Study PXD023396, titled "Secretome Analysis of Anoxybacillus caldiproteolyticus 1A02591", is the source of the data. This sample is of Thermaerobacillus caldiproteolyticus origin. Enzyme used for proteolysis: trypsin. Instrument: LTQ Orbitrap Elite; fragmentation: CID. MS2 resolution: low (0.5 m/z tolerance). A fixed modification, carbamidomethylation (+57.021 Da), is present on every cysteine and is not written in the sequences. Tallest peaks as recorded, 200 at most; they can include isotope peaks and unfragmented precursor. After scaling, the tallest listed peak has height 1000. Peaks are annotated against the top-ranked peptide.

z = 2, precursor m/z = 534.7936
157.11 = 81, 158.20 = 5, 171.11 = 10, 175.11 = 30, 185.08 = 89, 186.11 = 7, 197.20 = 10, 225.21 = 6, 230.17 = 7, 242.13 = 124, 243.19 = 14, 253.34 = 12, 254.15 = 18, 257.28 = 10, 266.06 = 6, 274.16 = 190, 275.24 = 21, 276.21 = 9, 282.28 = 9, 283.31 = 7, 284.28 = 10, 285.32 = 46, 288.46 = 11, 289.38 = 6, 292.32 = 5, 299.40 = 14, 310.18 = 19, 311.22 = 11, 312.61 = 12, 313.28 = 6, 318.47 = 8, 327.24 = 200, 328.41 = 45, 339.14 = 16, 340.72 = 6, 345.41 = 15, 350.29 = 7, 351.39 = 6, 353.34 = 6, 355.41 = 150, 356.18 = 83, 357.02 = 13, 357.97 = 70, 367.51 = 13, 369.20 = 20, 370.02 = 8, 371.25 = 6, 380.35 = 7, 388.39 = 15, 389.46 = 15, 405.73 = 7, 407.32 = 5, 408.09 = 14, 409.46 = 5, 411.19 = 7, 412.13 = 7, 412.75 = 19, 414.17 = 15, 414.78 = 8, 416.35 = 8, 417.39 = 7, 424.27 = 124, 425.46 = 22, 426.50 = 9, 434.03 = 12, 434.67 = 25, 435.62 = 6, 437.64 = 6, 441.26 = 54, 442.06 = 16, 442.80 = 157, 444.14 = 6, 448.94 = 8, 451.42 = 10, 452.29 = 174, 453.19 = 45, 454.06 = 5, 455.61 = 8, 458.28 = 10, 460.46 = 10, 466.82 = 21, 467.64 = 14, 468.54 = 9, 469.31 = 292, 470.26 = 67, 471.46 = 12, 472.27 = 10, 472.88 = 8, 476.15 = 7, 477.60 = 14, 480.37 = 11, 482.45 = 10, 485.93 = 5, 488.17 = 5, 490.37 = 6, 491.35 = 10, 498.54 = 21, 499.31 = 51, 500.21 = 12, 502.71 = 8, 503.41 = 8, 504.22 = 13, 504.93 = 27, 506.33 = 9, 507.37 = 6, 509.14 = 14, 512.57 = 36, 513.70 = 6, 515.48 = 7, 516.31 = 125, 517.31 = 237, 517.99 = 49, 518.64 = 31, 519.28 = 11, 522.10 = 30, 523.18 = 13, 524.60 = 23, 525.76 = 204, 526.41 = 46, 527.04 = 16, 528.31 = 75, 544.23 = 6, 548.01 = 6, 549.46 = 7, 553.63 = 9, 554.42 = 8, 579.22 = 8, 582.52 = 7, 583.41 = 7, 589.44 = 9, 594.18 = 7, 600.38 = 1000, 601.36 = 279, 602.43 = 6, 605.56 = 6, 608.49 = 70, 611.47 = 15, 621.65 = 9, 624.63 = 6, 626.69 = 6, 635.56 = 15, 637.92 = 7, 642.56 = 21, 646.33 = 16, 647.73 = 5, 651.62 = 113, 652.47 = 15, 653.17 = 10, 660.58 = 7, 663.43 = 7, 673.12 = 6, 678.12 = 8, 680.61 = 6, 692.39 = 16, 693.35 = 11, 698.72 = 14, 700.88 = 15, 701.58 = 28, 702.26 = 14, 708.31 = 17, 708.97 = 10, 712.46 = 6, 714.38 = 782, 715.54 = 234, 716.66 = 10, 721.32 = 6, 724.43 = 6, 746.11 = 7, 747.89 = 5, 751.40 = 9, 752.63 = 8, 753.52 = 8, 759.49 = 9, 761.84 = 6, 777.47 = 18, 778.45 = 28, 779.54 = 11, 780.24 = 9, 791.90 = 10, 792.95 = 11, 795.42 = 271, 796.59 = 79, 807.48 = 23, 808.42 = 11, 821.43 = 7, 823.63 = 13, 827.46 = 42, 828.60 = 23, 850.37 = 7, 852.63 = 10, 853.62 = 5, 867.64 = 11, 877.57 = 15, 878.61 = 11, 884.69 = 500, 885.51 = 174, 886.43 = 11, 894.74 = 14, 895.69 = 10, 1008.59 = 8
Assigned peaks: y1 at 175.11 | y2 at 274.16 | y5 at 600.38 | y6 at 714.38 | y7 at 827.46 | y8 at 884.69 | y8++ at 442.80 | y9++ at 499.31 | b2 at 185.08 | b3 at 242.13 | b4 at 355.41 | b5 at 469.31 | b8 at 795.42 | b5-NH3 at 452.29 | b8-NH3 at 778.45 | a4 at 327.24 | a5 at 441.26 | y1-H2O or a2 at 157.11 | precursor-H2O++ at 525.76 | b5-NH3 M+1 at 453.19 | b5 M+1 at 470.26 | y5 M+1 at 601.36 | y6 M+1 at 715.54 | b8-NH3 M+1 at 779.54 | b8 M+1 at 796.59 | y7 M+1 at 828.60 | y8 M+1 at 885.51
Proposed peptide: AIGLNPNDVR (confident)
Monoisotopic mass: 1067.5724 Da; Explained intensity: 65%; Protein: Metal-dependent carboxypeptidase (HNR31_002281, A0A7V9Z7J1); Position in protein: 238-247; Organism: Thermaerobacillus caldiproteolyticus; Observed mass: 1067.573 Da; Specificity: one end was not made by the enzyme; Order not fixed by the main ion series: P6-D8